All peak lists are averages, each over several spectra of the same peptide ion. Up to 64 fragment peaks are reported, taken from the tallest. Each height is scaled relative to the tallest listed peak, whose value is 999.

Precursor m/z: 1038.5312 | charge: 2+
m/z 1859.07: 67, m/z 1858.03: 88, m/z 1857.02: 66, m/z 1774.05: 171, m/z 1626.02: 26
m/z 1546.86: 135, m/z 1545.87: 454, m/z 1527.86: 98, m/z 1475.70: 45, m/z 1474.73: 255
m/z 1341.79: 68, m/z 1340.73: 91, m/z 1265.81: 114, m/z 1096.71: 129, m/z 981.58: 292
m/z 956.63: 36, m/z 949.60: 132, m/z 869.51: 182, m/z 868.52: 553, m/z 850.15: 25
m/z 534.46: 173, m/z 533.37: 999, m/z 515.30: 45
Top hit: (+304.21)-NIADTEFLGYDSLSAR [highly likely]
Molecular formula: C84[13C]7H142N23[15N]O31
Monoisotopic mass: 2075.0478 Da
Bond coverage: 4 of 15
Protein match: Alanine--tRNA ligase, chloroplastic/mitochondrial (EMB86, Q9FFC7)
Stretches of unproven order: N1-F7, Y10-D11, S12-R16
Peak labels: y5 (533.37), y8 (868.52), y9 (981.58), y8+i (869.51), y5+i (534.46), b9 (1265.81), y14-17 (1527.86), y12-18 (1340.73)

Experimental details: The sample material stems from Arabidopsis thaliana. Fragmentation: CID. MS2 resolution: low (0.5 m/z tolerance).